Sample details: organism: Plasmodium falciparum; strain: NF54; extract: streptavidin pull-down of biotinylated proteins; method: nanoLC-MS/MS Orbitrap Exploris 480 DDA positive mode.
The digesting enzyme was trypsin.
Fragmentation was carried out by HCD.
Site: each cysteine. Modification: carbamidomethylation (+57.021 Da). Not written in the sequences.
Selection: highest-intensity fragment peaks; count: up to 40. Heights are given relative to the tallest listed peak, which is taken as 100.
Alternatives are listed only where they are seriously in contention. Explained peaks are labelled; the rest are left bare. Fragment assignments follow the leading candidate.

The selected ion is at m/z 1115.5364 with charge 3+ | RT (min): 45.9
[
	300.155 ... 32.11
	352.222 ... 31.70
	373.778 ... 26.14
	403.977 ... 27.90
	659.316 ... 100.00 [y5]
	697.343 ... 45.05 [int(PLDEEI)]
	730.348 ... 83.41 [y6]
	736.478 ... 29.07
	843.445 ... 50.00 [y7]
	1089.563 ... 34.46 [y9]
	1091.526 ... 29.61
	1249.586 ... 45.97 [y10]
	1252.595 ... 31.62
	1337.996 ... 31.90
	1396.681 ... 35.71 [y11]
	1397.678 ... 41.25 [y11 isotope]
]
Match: ILLDPLDEEIQTYCSSAFCFVIAPDYHK, 60%; or something unlisted, 40%
Precursor neutral mass: 3343.587 Da